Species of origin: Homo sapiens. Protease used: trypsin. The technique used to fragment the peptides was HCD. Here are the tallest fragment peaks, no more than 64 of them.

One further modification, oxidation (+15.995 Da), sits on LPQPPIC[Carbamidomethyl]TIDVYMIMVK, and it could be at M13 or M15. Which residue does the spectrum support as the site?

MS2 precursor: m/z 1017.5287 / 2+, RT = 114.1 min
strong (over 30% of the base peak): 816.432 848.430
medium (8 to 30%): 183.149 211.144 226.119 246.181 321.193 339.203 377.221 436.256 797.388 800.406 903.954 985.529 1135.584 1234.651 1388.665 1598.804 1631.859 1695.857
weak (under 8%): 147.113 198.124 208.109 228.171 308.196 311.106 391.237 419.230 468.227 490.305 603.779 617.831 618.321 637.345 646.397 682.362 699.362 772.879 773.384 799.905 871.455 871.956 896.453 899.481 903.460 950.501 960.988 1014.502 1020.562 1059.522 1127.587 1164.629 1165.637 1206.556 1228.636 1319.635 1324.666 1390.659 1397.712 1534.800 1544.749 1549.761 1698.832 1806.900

M13, not M15, is consistent with y3 at 377.221, y4 at 490.305 and b13 at 1544.749. The residue carrying it is M13: LPQPPIC[Carbamidomethyl]TIDVYM[Oxidation]IMVK.

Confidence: very strong
Assigned peaks:
147.113	y1
183.149	a2
198.124	internal PQ-CO
211.144	b2
226.119	internal PQ
228.171	y2-H2O
246.181	y2
308.196	internal PPI
311.106	internal YM[Oxidation]
321.193	b3-H2O
339.203	b3
377.221	y3
419.230	b4-NH3
436.256	b4
468.227	internal PPIC[Carbamidomethyl]
490.305	y4
637.345	y5
646.397	b6
682.362	internal PPIC[Carbamidomethyl]TI
799.905	y13²⁺
800.406	y6
816.432	y14-CH4SO²⁺
848.430	y14²⁺
899.481	y7
903.460	y15-H2O²⁺
903.954	y15-NH3²⁺
950.501	y8-CH4SO
960.988	y16²⁺
985.529	precursor-CH4SO²⁺
1014.502	y8
1020.562	b9
1127.587	y9
1135.584	b10
1164.629	y10-CH4SO
1165.637	y10-CH4SO isotope
1228.636	y10
1234.651	b11
1324.666	y11-CH4SO
1388.665	y11
1397.712	b12
1534.800	y13-CH4SO
1544.749	b13
1598.804	y13
1631.859	y14-CH4SO
1695.857	y14
1806.900	y15-NH3